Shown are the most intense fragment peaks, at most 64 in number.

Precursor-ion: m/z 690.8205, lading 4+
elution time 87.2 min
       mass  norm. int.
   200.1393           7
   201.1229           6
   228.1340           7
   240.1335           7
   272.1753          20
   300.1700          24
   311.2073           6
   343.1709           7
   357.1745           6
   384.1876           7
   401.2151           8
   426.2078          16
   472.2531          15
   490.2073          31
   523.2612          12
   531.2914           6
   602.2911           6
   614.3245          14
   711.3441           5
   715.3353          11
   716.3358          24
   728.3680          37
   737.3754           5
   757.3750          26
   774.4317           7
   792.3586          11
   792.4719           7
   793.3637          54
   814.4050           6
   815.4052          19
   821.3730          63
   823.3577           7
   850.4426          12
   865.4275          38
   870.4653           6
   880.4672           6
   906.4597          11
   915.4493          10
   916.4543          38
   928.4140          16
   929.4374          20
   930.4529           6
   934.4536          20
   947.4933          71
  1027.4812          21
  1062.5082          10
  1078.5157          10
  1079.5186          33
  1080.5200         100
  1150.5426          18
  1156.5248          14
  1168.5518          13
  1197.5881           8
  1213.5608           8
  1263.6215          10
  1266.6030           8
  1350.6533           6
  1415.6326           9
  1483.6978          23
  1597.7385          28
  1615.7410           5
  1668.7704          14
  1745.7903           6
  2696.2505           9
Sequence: RGEM[Oxidation]PPHIFSISDNAYHNM[Oxidation]LQDR
Match probability: 0.99
Not ruled out: n/a
Modifications: oxidation on M4 and oxidation on M19
Molecular formula: C117H178N36O38S2
Error: -0.6 ppm
Matched intensity: 43%
Labelled peaks: 343.1709 b(3), 357.1745 internal LQD, 426.2078 b(4)-CH4SO, 490.2073 b(4), 523.2612 b(5)-CH4SO, 531.2914 y(4), 614.3245 y(5)-CH4SO, 728.3680 y(6)-CH4SO, 757.3750 b(7)-CH4SO, 792.3586 y(6), 821.3730 b(7), 865.4275 y(7)-CH4SO, 906.4597 a(8), 916.4543 b(8)-H2O, 934.4536 b(8), 1150.5426 b(10)-H2O, 1168.5518 b(10), 1213.5608 y(10)-CH4SO, 1263.6215 b(11)-H2O, 1350.6533 b(12)-H2O, 1415.6326 y(12)-CH4SO, 1483.6978 b(13), 1597.7385 b(14), 1615.7410 y(14)-CH4SO, 1668.7704 b(15)
Probably co-isolated: LWYTVNEAPER (2+), giving 300.1700 b(2), 401.2151 y(3), 472.2531 y(4), 715.3353 y(6), 814.4050 y(7), 915.4493 y(8), 1078.5157 y(9)

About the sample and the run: The biological source of the sample is Schistosoma mansoni. The sample: material: male posterior third (back end); time: adult, 45 days after mouse infection; sex: male. Digestion enzyme: trypsin.